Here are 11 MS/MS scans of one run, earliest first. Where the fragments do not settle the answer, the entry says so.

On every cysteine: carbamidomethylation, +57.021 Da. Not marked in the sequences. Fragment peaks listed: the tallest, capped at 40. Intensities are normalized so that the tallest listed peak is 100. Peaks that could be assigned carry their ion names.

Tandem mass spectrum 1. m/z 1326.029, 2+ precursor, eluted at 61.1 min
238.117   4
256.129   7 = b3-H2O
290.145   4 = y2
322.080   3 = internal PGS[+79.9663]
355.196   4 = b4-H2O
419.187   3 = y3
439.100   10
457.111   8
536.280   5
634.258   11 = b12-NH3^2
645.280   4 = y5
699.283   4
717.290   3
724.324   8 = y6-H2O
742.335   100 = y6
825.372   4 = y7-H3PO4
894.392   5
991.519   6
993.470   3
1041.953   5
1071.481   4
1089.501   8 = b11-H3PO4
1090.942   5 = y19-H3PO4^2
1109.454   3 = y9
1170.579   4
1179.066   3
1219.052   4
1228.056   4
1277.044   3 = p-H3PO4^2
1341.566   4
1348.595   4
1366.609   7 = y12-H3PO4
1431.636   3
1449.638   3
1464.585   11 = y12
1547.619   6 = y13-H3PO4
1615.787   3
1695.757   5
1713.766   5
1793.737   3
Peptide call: ATTVPGS[+79.9663]PSKT[+79.9663]PEEVST[+79.9663]PPEEDR
Probability: 0.60
Lower-ranked matches: ATTVPGSPS[+79.9663]KT[+79.9663]PEEVST[+79.9663]PPEEDR [0.20]; something else [0.20]
Localization is not certain.

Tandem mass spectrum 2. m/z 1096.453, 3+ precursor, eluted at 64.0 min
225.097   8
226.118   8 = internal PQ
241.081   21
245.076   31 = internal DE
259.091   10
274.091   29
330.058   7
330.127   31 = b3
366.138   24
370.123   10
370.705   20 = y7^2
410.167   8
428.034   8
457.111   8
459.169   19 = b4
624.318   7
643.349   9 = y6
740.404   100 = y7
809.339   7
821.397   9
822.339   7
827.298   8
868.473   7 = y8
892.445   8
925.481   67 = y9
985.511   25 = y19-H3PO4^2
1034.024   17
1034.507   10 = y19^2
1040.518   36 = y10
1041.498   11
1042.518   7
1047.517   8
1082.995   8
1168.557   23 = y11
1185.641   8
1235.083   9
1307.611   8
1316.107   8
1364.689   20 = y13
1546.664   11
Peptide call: DVDESS[+79.9663]PQDS[+79.9663]PPSRVS[+79.9663]PVQDGQPPQTAAR
Probability: 0.55
Lower-ranked matches: DVDESS[+79.9663]PQDS[+79.9663]PPS[+79.9663]RVSPVQDGQPPQTAAR [0.10]; DVDES[+79.9663]SPQDS[+79.9663]PPSRVS[+79.9663]PVQDGQPPQTAAR [0.10]; DVDES[+79.9663]S[+79.9663]PQDSPPSRVS[+79.9663]PVQDGQPPQTAAR [0.05]; something else [0.20]
Localization is not certain.

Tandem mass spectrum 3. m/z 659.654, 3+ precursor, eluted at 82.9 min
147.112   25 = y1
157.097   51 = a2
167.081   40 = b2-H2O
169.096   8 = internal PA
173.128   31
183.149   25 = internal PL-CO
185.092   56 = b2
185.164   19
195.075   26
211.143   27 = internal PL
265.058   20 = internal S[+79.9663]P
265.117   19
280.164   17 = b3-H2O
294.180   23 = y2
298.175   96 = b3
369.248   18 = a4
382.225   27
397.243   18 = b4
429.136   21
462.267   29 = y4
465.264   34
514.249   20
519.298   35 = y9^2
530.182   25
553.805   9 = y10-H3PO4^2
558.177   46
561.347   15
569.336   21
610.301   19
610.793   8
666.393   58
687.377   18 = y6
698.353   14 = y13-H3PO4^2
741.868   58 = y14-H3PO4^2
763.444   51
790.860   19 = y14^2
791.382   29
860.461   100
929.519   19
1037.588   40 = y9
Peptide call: SPLVSSSDS[+79.9663]PPRPQPAFK
Probability: 0.95
Matched intensity: 52% | Cleavages seen: 8 of 17 | Source protein: Reticulon (RTN4, F6UZQ6) | Protein's organism: Macaca mulatta | Residues whose order the peaks leave open: S1-P2, S5-S9, P10-R12, P13-Q14, P15-A16

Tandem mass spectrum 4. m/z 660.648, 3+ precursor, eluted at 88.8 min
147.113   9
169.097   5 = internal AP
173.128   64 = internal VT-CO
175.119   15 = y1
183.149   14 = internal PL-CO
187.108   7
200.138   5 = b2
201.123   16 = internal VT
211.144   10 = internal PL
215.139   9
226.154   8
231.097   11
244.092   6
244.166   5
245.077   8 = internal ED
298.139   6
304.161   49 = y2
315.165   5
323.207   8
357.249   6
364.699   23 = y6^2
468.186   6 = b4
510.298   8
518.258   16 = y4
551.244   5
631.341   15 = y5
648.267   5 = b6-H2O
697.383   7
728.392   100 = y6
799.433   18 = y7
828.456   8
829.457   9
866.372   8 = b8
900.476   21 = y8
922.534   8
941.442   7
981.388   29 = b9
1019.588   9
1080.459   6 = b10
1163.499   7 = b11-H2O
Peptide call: AKST[+79.9663]PTAEDVTAPLVDER
Probability: 0.55
Lower-ranked matches: AKS[+79.9663]TPTAEDVTAPLVDER [0.40]
Localization is not certain.

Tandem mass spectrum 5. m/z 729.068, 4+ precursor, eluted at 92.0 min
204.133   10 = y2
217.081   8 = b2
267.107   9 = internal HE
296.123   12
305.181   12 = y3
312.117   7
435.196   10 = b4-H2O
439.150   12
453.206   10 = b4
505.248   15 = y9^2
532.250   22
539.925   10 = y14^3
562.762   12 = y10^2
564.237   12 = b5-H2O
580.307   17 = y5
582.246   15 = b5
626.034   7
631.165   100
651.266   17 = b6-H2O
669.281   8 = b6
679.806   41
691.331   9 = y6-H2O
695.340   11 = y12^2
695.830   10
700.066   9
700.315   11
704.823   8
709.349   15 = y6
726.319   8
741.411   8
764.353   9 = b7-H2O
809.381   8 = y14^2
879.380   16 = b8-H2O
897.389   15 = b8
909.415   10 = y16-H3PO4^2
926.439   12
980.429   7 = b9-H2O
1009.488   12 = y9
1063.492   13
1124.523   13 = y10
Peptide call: ESVHESIDTMS[+79.9663]PMHKN[+0.9840]GDKEFQTGK
Probability: 0.90
Matched intensity: 51% | Cleavages seen: 13 of 24 | Residues whose order the peaks leave open: E1-S2, V3-H4, I7-D8, T9-S11, P12-M13, H14-K15, G17-K19, F21-Q22, G24-K25

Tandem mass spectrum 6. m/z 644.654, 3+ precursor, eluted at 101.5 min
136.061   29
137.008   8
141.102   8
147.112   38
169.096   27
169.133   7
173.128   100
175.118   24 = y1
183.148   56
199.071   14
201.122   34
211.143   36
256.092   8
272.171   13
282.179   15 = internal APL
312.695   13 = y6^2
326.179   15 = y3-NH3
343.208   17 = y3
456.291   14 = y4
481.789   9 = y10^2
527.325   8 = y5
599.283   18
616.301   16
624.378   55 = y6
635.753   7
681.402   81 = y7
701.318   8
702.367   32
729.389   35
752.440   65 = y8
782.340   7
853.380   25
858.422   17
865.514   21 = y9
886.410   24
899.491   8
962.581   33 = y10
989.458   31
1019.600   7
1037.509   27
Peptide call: TSPYGGS[+79.9663]PAAPLAGPALPAR at M+1
Probability: 0.40
Lower-ranked matches: TS[+79.9663]PYGGSPAAPLAGPALPAR at M+1 [0.40]; something else [0.20]
Localization is not certain.

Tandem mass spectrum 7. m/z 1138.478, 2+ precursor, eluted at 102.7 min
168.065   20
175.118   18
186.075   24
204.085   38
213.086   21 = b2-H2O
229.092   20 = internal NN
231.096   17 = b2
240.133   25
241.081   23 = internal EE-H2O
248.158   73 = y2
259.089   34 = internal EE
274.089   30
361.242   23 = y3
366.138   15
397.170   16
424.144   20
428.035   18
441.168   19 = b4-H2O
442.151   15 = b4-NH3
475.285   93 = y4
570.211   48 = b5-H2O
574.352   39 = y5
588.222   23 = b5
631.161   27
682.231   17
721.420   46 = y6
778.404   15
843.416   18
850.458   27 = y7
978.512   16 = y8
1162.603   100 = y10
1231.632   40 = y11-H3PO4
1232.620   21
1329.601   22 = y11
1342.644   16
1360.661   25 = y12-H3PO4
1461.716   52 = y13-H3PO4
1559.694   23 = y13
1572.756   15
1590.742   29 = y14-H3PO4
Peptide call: ETNNEETES[+79.9663]PSQEFVNITK
Probability: 0.99
Matched intensity: 70% | Cleavages seen: 12 of 18 | Residues whose order the peaks leave open: E1-T2, N3-E5, T7-E8, P10-S11, T18-K19

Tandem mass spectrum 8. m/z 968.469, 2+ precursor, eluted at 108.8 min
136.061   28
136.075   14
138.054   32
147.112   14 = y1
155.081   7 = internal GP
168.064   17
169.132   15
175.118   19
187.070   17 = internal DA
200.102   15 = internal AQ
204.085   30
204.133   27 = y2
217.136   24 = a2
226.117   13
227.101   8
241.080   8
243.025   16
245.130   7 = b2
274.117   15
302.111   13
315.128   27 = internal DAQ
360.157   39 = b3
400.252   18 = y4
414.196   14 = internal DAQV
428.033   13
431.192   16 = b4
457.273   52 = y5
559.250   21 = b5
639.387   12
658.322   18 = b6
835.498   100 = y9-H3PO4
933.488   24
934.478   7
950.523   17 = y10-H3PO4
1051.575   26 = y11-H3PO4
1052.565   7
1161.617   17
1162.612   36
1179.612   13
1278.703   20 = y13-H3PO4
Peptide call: MLDAQVQTDPVS[+79.9663]IGPVGK at M+1
Probability: 0.99
Matched intensity: 57% | Cleavages seen: 9 of 17 | Residues whose order the peaks leave open: M1-L2, Q7-I13, P15-V16

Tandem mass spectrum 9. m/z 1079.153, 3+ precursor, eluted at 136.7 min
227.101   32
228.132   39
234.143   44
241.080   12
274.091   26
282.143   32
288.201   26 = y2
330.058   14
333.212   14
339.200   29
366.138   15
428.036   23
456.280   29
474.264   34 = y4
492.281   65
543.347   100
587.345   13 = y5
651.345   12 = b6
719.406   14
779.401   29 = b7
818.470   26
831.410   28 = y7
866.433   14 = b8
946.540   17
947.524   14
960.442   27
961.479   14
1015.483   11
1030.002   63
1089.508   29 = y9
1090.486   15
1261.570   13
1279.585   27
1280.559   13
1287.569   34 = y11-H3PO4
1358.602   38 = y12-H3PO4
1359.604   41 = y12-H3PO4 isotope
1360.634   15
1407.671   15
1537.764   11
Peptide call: IAESHLQSISNLNENQAS[+79.9663]EEEDELGELR at M+1
Probability: 0.90
Matched intensity: 28% | Cleavages seen: 8 of 27 | Residues whose order the peaks leave open: I1-L6, I9-E19, D22-E23, G25-E26, L27-R28

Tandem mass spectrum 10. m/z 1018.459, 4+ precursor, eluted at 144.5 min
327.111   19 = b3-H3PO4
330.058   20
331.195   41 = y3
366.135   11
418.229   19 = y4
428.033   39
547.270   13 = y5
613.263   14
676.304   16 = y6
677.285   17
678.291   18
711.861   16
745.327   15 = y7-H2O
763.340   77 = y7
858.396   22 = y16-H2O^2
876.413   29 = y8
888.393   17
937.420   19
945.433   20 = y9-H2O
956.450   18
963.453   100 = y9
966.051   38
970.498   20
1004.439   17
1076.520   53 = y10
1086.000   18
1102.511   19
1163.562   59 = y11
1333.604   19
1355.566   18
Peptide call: S[+79.9663]PCGLTEQYLHTDRWPEVSPEDTQSLSLSEESPSK at M+1
Probability: 0.50
Lower-ranked matches: SPCGLTEQYLHTDRWPEVS[+79.9663]PEDTQSLSLSEESPSK at M+1 [0.25]; SPCGLTEQYLHTDRWPEVSPEDT[+79.9663]QSLSLSEESPSK at M+1 [0.05]; something else [0.20]
Localization is not certain.

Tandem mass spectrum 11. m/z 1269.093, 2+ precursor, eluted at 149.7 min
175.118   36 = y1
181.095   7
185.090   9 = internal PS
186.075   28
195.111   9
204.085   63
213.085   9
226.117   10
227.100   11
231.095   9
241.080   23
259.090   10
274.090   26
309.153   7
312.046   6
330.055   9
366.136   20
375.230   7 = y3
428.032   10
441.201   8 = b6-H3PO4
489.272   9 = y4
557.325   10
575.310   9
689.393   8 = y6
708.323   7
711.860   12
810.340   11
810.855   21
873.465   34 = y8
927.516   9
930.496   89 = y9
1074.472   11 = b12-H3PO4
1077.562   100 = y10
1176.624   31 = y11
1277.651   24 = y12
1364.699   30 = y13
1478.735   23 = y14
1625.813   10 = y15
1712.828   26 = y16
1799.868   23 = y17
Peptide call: GSGLGS[+79.9663]PTSSFNSTVFGPSSLNSLR at M+1
Probability: 0.85
Lower-ranked matches: GS[+79.9663]GLGSPTSSFNSTVFGPSSLNSLR at M+1 [0.10]
Localization is not certain.
Matched intensity: 59% | Cleavages seen: 14 of 24 | Residues whose order the peaks leave open: G1-T8, P18-S19, S20-L21, S23-L24

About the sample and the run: The study covers Macaca mulatta and Rattus norvegicus. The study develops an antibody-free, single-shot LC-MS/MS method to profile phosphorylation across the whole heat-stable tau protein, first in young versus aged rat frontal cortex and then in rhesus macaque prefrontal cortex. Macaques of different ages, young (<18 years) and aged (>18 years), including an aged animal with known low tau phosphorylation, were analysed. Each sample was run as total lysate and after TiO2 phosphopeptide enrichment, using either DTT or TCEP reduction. Recorded for this sample: material: dorsolateral prefrontal cortex; time: 28.6 years of age; age group: aged; extract: heat-stable fraction, TiO2 phosphopeptide enrichment. The digestion used trypsin. Note that the instrument was Q Exactive.